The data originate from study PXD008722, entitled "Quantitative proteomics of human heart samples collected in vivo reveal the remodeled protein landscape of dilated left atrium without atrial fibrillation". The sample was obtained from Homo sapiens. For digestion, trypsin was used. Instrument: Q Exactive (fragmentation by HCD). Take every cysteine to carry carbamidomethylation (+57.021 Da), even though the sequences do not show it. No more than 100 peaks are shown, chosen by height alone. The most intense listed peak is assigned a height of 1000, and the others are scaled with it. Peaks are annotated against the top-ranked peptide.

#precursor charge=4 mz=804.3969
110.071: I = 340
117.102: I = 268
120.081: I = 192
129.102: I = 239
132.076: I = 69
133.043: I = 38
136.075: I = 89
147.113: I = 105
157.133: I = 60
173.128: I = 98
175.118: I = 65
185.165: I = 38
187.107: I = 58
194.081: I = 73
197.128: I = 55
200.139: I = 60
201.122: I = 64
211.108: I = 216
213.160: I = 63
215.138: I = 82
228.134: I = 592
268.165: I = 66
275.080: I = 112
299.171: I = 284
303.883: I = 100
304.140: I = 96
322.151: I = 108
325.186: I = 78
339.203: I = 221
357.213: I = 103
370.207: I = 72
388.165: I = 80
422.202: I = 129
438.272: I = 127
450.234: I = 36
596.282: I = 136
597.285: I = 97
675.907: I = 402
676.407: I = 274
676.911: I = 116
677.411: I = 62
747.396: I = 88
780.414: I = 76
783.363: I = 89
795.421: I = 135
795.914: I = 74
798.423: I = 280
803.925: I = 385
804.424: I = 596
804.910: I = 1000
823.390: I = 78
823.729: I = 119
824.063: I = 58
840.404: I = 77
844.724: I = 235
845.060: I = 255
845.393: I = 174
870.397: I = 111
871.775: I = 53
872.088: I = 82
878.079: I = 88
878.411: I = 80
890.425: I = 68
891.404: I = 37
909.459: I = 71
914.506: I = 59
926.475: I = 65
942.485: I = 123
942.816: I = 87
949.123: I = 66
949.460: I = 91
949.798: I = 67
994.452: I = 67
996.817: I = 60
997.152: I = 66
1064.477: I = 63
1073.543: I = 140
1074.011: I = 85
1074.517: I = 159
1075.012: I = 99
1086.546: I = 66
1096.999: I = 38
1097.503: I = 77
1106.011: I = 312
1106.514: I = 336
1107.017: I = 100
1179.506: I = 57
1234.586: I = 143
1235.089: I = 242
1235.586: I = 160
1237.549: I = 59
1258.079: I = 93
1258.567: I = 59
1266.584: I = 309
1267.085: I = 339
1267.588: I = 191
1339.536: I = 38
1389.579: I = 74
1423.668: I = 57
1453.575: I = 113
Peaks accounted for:
m/z 147.113: y1 +K
m/z 422.202: y3 +GW[+31.9898]
m/z 783.363: y6 +M[+15.9949]TL
m/z 870.397: y7 +S
m/z 1064.477: y9 +GH
m/z 1179.506: y10 +D
m/z 1339.536: y11 +C
m/z 1453.575: y12 +N
m/z 1106.011: y19^2
m/z 1266.584: y22^2 +PSH
m/z 844.724: y22^3
m/z 949.123: y25^3 +LTV
m/z 228.134: b2 +VQ
m/z 299.171: b3 +A
m/z 370.207: b4 +A
m/z 129.102: y1-H2O
m/z 1389.579: y12-CH4SO
m/z 1074.011: y19-CH4SO^2
m/z 1096.999: y19-H2O^2
m/z 1097.503: y19-NH3^2
m/z 1234.586: y22-CH4SO^2
m/z 1258.079: y22-NH3^2
m/z 211.108: b2-NH3
m/z 200.139: a2
m/z 304.140: int PSH-H2O
m/z 322.151: int PSH
m/z 357.213: int AALT
m/z 388.165: int LNC
m/z 110.071: H immonium
m/z 133.043: C(cam) immonium
m/z 136.075: Y immonium
m/z 845.060: y22^3 isotope
m/z 845.393: y22^3 2nd isotope
m/z 949.460: y25^3 isotope
m/z 949.798: y25^3 2nd isotope
m/z 1074.517: y19-CH4SO^2 isotope
m/z 1075.012: y19-CH4SO^2 2nd isotope
m/z 1106.514: y19^2 isotope
m/z 1107.017: y19^2 2nd isotope
m/z 1235.089: y22-CH4SO^2 isotope
m/z 1235.586: y22-CH4SO^2 2nd isotope
m/z 1267.085: y22^2 isotope
m/z 1267.588: y22^2 2nd isotope
Possible peptides:
* VQAALTVPSHPYGITLLNCDGHSM[+15.9949]TLGW[+31.9898]K (0.85)
Formula: C141H220N38O44S2 | Calculated mass: 3213.5587 Da | Precursor mass error: -0.1 ppm | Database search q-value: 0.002 | Organism: Homo sapiens | Neutral mass: 3213.558 Da | Order taken from the database: V1-Q2, L5-V7, P8-H10, P11-L17, G21-H22, M24-L26, G27-W28